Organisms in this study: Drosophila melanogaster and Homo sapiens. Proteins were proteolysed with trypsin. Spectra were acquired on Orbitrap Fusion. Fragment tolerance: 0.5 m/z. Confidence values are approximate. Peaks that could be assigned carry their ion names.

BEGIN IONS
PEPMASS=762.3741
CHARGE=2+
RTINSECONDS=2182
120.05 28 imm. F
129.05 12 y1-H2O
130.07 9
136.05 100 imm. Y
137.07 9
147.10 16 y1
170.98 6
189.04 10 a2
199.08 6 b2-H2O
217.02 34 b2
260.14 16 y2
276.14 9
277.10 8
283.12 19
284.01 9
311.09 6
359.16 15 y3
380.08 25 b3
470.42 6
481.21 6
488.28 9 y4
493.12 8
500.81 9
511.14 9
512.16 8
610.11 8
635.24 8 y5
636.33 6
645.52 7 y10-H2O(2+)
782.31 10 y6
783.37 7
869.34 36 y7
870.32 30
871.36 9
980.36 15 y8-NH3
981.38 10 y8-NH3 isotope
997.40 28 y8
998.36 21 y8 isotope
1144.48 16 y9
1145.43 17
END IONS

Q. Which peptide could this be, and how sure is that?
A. TDYFQSFFEVLK (99%)

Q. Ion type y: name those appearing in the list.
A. y1, y2, y3, y4, y5, y6, y7, y8 and y9.

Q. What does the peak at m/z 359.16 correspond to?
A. m/z 359.16 is labelled y3, which refers to the last 3 residues (VLK), charge 1+.